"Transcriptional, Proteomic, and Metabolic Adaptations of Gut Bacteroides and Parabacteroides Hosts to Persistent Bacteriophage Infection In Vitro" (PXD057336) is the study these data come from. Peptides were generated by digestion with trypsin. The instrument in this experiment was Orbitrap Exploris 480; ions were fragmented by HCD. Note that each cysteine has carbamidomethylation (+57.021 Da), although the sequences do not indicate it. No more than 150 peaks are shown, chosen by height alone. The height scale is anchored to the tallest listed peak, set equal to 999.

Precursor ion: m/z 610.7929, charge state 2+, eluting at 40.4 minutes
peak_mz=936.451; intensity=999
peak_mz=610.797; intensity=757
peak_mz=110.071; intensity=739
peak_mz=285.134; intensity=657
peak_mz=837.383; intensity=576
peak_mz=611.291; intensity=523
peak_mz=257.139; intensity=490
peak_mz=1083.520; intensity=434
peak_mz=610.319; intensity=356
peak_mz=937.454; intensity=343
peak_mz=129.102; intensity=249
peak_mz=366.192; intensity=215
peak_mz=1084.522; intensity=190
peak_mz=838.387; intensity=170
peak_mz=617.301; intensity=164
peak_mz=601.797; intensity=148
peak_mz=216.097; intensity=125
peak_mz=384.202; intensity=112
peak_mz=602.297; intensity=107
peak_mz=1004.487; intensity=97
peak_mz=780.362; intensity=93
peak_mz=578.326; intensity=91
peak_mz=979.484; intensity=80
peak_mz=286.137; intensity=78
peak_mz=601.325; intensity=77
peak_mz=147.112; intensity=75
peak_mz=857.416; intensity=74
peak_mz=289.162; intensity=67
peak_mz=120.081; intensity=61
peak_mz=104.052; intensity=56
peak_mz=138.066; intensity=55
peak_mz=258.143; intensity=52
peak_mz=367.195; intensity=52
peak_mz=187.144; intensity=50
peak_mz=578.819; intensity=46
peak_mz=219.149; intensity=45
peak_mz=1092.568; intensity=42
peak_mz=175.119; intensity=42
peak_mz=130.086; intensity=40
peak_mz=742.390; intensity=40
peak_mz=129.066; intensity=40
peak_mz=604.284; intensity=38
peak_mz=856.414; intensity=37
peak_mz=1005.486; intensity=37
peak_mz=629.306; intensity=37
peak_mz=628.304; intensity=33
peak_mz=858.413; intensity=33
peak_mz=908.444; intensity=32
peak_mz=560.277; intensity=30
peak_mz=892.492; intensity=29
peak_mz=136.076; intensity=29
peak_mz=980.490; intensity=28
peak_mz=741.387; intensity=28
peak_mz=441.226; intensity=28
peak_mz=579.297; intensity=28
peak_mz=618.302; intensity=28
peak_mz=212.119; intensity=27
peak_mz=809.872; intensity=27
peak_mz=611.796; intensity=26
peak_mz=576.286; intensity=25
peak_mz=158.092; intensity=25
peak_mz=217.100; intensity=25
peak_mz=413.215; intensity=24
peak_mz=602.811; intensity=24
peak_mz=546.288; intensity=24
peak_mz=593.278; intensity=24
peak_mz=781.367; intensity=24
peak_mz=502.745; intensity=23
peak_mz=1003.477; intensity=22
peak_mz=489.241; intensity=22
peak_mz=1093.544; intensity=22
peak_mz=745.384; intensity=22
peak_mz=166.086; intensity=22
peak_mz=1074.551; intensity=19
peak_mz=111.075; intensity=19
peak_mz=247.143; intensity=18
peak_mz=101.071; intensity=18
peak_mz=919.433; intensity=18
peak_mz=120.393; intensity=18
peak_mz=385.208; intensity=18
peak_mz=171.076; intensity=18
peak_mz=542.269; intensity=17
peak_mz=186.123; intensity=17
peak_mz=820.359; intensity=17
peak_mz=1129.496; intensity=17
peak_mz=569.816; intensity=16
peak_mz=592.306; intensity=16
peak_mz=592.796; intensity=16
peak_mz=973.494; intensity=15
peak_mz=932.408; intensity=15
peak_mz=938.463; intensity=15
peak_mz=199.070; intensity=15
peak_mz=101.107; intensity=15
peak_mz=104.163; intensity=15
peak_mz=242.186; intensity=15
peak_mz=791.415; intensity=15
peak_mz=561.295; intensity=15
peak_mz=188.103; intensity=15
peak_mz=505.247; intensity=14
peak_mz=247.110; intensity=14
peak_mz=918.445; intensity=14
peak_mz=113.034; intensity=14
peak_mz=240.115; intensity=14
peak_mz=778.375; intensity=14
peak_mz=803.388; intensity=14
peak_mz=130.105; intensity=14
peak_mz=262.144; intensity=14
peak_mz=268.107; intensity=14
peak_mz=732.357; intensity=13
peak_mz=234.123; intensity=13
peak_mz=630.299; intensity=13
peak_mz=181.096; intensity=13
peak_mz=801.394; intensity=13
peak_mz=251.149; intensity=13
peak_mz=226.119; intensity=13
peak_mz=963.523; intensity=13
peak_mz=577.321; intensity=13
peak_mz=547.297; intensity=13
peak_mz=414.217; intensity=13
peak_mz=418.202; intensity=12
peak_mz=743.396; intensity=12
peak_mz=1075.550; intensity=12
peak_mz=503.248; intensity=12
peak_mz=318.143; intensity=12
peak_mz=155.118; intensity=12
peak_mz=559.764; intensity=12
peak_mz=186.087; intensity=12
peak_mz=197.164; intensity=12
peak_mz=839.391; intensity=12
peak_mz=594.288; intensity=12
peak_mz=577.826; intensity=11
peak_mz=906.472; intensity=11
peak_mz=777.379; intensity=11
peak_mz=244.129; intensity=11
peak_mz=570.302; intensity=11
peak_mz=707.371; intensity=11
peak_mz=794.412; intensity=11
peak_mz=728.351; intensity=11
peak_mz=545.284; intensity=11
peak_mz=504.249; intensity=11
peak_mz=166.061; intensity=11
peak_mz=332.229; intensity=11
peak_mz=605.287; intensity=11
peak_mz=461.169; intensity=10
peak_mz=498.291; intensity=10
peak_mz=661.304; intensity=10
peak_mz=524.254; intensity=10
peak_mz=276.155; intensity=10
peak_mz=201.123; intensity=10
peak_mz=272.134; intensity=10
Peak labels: 936.451 y10, 610.797 precursor 2+, 110.071 imm. H, 285.134 b2, 837.383 y9, 257.139 a2, 1083.520 y11, 937.454 y10 isotope, 366.192 b3-H2O, 1084.522 y11 isotope, 838.387 y9 isotope, 617.301 y7, 384.202 b3, 780.362 y8, 286.137 b2 isotope, 289.162 y3, 120.081 imm. F, 258.143 a2 isotope, 367.195 b3-H2O isotope, 219.149 int. FV-CO, 175.119 y1, 129.066 int. GA, 604.284 b5, 560.277 y6, 136.076 imm. Y, 441.226 b4, 618.302 y7 isotope, 158.092 y1-NH3, 781.367 y8 isotope, 489.241 y5, 111.075 imm. H isotope, 247.143 int. FV, 101.071 int. GA-CO, 919.433 y10-NH3, 385.208 b3 isotope, 542.269 y11 2+, 820.359 y9-NH3, 938.463 y10 2nd isotope, 918.445 y10-H2O, 803.388 b8, 418.202 y4, 839.391 y9 2nd isotope, 605.287 b5 isotope, 661.304 b6, 272.134 y3-NH3
Sequence: HFVGYGAAEGGR
Estimated confidence: 0.99
Lower-ranked matches: none
Formula: C54H77N17O16 | Calculated mass: 1219.5734 Da | Explained intensity: 64% | Cleavages seen: 10 of 11 | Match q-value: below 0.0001 | Measured neutral mass: 1219.571 Da | Order not fixed by the main ion series: none
Probably mixed in: TNFDLSQHEK (2+), giving 147.112 y1, 216.097 b2, 276.155 y2, 413.215 y3, 628.304 y5, 741.387 y6, 856.414 y7, 1003.477 y8